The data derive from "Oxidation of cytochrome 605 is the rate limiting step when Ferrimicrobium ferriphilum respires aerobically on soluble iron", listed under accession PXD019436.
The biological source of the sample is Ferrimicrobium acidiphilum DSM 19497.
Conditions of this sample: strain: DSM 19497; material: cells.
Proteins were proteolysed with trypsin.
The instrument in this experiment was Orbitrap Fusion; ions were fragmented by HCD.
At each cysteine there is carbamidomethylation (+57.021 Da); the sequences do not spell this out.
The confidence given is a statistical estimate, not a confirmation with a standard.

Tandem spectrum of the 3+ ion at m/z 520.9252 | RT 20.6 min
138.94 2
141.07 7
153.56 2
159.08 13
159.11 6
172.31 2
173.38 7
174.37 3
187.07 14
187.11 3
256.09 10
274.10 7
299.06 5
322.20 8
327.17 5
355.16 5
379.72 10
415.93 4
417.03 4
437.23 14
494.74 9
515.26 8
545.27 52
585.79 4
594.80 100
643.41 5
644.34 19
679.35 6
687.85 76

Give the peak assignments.
643.41 -> y5, 322.20 -> y5 2+, 379.72 -> y6 2+, 437.23 -> y7 2+, 494.74 -> y8 2+, 545.27 -> y9 2+, 594.80 -> y10 2+, 644.34 -> y11 2+, 687.85 -> y12 2+, 187.07 -> b2, 274.10 -> b3, 585.79 -> y10-H2O 2+, 679.35 -> y12-NH3 2+, 256.09 -> b3-H2O, 355.16 -> b4-H2O, 159.08 -> a2, 515.26 -> parent-NH3 3+, 159.11 -> int. SV-CO, 187.11 -> int. SV

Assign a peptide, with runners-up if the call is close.
GESVVTDDDAQLRR
Confidence: 99%

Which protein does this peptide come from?
Flavin reductase like domain protein (FEAC_24370, A0A0D8FRQ9), residues 2 to 15.